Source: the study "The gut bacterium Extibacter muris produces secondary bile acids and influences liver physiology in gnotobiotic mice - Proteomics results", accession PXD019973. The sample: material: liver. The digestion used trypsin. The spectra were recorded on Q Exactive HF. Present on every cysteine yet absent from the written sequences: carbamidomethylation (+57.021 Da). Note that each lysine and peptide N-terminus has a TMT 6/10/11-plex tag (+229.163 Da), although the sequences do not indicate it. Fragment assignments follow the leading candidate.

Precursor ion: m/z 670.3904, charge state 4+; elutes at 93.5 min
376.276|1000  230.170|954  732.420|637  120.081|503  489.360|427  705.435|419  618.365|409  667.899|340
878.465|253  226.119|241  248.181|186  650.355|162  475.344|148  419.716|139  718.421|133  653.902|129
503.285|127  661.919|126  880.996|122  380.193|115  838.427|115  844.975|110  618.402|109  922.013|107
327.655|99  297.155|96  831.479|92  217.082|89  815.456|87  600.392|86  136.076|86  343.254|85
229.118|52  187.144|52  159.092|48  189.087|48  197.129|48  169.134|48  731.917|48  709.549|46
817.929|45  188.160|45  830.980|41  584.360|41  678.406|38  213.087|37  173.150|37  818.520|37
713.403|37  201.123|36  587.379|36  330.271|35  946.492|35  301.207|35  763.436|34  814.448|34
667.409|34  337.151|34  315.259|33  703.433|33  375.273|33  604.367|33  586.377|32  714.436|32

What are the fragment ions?
376.276 → y1
489.360 → y2
618.402 → y3
705.435 → y4
818.520 → y5
343.254 → b1
503.285 → b2
650.355 → b3
763.436 → b4
878.465 → b5
618.365 → b6^2
667.899 → b7^2
732.420 → b8^2
844.975 → b10^2
600.392 → y3-H2O
922.013 → b12-H2O^2
315.259 → a1
189.087 → int SE-CO
201.123 → int IS
217.082 → int SE
226.119 → int PQ
229.118 → int LD
297.155 → int PQA
586.377 → int LDK
120.081 → Imm-F
230.170 → cleaved tag

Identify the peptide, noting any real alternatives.
* LCFLDKVEPQATISEIK: confident, 99%

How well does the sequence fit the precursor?
By calculation the m/z is 670.3906, which means an error of -0.3 ppm.

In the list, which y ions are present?
y1, y2, y3, y4 and y5.